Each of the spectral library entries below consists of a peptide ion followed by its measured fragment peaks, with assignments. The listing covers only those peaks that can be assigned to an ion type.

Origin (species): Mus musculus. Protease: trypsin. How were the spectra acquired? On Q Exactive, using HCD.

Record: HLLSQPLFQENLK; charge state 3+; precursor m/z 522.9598
110.07 36 immonium H
120.08 51 immonium F
129.10 16 y1-H2O
147.11 9 y1
223.16 9 a2
251.15 45 b2
281.16 10 b5-H2O²⁺
346.22 10 b3-H2O
374.24 10 y3
433.25 18 b4-H2O
503.28 21 y4
561.32 31 b5-H2O
579.33 100 b5
614.31 17 y5-NH3
631.34 19 y5
778.41 76 y6
Match probability: 0.99

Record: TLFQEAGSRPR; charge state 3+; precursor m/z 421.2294
101.07 17 immonium Q
120.08 43 immonium F
175.12 14 y1
187.14 92 a2
215.14 18 b2
272.17 7 y2
276.13 9 internal FQ
322.18 9 y6²⁺
386.71 9 y7²⁺
441.73 5 y8-H2O²⁺
442.23 12 y8-NH3²⁺
450.74 21 y8²⁺
524.27 100 y9²⁺
555.30 5 y5-NH3
580.81 7 y10²⁺
626.33 6 y6-NH3
755.38 7 y7-NH3
772.41 6 y7
Match probability: 0.99

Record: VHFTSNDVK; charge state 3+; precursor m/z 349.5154
74.06 25 y1²⁺
84.08 64 immonium K-NH3
87.06 34 immonium N
88.04 12 immonium D
110.07 48 immonium H
120.08 100 immonium F
129.10 55 y1-H2O
130.09 44 y1-NH3
147.11 83 y1
237.13 74 b2
246.18 57 y2
361.21 17 y3
384.20 28 b3
458.22 10 y4-NH3
467.24 11 b4-H2O
475.25 12 y4
Match probability: 0.99

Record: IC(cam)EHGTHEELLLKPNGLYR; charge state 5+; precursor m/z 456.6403
175.12 12 y1
338.18 10 y2
360.20 24 y6²⁺
424.24 13 y7²⁺
547.22 21 b9²⁺
580.65 11 y15³⁺
603.76 8 b10²⁺
622.33 14 y5
658.39 7 y11²⁺
719.38 100 y6
847.48 13 y7
Match probability: 0.99